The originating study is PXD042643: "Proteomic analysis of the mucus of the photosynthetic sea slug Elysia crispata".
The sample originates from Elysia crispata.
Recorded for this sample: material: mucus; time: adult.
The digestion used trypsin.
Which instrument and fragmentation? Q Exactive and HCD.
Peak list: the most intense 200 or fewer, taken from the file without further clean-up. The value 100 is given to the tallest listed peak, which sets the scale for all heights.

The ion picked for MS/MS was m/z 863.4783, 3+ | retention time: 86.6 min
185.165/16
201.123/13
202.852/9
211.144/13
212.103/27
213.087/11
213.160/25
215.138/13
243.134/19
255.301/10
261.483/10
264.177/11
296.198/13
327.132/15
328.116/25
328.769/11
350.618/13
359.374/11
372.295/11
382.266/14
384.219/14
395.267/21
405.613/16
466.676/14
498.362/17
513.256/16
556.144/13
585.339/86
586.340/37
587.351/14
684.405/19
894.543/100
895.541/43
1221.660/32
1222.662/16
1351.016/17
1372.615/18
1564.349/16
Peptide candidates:
  VLISITSLLTDPNPDDPLVPEIAR - low
Peaks accounted for: 894.54 -> y_8 | 585.34 -> y_5 | 895.54 -> y_8 iso1 | 586.34 -> y_5 iso1 | 1221.66 -> y_11 | 212.10 -> int PN | 328.12 -> int PDD | 213.16 -> b_2 | 395.27 -> b_4-H2O | 243.13 -> int EI | 684.41 -> y_6 | 1222.66 -> y_11 iso1 | 185.17 -> a_2 | 327.13 -> int DPN | 201.12 -> int IS | 215.14 -> int IT | 211.14 -> int PL | 213.09 -> int DP